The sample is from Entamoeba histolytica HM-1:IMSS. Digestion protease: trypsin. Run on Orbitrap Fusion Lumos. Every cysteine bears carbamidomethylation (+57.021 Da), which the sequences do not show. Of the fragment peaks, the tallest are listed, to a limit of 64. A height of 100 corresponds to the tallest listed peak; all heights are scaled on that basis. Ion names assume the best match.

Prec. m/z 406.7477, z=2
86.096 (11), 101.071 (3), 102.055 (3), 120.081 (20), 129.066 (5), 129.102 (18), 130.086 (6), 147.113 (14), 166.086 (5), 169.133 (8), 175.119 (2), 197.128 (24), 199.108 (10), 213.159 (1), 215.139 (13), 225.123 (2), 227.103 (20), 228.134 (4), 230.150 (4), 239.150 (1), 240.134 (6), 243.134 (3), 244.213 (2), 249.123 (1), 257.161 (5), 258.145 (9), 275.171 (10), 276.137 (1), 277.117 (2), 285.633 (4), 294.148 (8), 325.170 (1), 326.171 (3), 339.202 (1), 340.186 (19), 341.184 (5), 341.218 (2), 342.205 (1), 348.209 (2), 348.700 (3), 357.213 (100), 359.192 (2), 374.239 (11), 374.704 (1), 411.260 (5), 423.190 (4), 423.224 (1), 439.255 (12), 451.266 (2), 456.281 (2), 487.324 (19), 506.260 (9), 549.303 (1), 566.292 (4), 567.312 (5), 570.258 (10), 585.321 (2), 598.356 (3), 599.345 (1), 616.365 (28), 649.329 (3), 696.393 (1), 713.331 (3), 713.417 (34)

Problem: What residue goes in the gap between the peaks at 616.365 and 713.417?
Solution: Between the peaks lies a gap of 97.052, matching proline (P), for which the residue mass is 97.053.

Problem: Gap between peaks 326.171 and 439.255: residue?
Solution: The match is leucine or isoleucine (L/I): gap 113.084, residue mass 113.084.

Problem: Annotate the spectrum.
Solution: 86.10 = L/I immonium; 101.07 = Q immonium; 102.06 = E immonium; 129.10 = y1-H2O+; 130.09 = y1-NH3+; 147.11 = y1+; 169.13 = a2+; 197.13 = b2+; 199.11 = int PE-CO; 213.16 = int IV; 215.14 = int EI-CO; 225.12 = int EI-H2O; 227.10 = int PE; 228.13 = int VQ; 243.13 = int EI; 257.16 = y2-H2O+; 258.15 = y2-NH3+; 275.17 = y2+; 326.17 = b3+; 340.19 = int PEI; 341.22 = int IVQ; 348.21 = y6-H2O++; 348.70 = y6-NH3++; 357.21 = y6++; 374.24 = y3+; 411.26 = a4+; 439.26 = b4+; 487.32 = y4+; 567.31 = int PEIVQ; 598.36 = y5-H2O+; 599.35 = y5-NH3+; 616.37 = y5+; 696.39 = y6-NH3+; 713.42 = y6+

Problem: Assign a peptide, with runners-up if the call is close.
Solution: VPEIVQK
Estimated confidence: high, 99%
Next best: nothing close

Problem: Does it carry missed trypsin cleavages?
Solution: Count: 0.